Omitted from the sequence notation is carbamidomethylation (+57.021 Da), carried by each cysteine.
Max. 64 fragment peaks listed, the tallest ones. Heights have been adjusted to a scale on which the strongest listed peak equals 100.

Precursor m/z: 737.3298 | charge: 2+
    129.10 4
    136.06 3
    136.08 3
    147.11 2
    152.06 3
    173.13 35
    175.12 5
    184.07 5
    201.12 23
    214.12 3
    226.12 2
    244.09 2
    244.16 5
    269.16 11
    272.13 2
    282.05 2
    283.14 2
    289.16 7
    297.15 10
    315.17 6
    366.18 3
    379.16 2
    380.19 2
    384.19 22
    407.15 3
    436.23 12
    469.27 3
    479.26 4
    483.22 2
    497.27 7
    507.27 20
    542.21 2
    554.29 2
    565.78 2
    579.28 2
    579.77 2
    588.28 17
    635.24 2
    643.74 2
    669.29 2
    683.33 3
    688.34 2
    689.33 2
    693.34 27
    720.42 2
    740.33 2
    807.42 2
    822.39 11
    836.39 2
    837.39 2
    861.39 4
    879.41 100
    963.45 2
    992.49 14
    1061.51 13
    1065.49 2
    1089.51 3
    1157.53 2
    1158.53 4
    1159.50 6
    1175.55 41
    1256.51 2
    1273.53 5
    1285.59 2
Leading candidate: TVNS[+79.9663]IGEWAFNR - 0.99
Modified residues: phosphorylation on S4 | Theoretical neutral mass: 1472.6449 Da | Mass error: +0.1 ppm | Bond coverage: 10 of 11
Marked peaks: y7 = 879.41 | y10-H3PO4 = 1175.55 | a2 = 173.13 | y5 = 693.34 | b2 = 201.12 | b4-H3PO4 = 384.19 | y4 = 507.27 | y10-H3PO4²⁺ = 588.28 | y8 = 992.49 | y9-H3PO4 = 1061.51 | y3 = 436.23 | y6 = 822.39 | b3-H2O = 297.15 | y2 = 289.16 | b5-H3PO4 = 497.27 | b3 = 315.17 | y9 = 1159.50 | y10 = 1273.53 | y1 = 175.12 | y7-H2O = 861.39 | b7-H3PO4 = 683.33 | int VN = 214.12 | y10-NH3 = 1256.51 | b6-H3PO4 = 554.29 | parent-H3PO4²⁺ = 688.34 | b6-NH3 = 635.24 | int NS[+79.9663] = 282.05 | y2-NH3 = 272.13

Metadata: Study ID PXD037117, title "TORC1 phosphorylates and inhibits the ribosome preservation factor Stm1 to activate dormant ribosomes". Species in the dataset: Saccharomyces cerevisiae and Homo sapiens. Experimental condition: extract: phosphopeptides (Fe(III)-IMAC enrichment). Measurements were performed with Orbitrap Fusion Lumos as the instrument.